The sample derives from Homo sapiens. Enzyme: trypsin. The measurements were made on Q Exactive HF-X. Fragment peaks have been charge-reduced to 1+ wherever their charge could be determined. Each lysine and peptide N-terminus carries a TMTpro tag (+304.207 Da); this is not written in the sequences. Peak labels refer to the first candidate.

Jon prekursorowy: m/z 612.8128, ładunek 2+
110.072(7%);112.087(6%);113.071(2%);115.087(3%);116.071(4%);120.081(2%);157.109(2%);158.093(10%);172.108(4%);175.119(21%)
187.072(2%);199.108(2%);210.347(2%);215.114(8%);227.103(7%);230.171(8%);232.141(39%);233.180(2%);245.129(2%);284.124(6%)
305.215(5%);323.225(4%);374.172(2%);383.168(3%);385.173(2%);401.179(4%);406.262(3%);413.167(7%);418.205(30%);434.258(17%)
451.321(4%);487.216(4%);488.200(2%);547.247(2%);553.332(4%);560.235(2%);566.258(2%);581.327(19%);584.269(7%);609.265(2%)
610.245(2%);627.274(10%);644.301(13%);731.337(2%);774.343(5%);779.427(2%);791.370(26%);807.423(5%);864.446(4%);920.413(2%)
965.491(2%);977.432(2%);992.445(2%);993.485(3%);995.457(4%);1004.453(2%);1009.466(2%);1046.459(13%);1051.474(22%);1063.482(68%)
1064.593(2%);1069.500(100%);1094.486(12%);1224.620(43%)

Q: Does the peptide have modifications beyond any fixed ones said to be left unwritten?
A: No, none to report.

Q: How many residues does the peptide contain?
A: It contains 8 residues.

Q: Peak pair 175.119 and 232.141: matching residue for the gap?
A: The peaks are 57.022 apart, matching glycine (G) with residue mass 57.021.

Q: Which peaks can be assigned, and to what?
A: 1224.620 prec, 232.141 y2, 418.205 y4, 791.370 y7, 175.119 y1, 581.327 b2, 434.258 b1, 644.301 y6, 158.093 y1-NH3, 627.274 y6-NH3, 215.114 y2-NH3, 413.167 internal PEGE, 284.124 internal PEG, 112.087 imm R-NH3, 305.215 intact tag, 807.423 b4, 774.343 y7-NH3, 553.332 a2, 864.446 b5, 401.179 y4-NH3, 406.262 a1, 993.485 b6, 374.172 internal FPE, 779.427 a4, 120.081 imm F, 547.247 y5, 157.109 y1-H2O, 965.491 a6

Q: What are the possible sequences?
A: EFPEGEGR, probability 0.99

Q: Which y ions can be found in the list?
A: y1, y2, y4, y5, y6 and y7.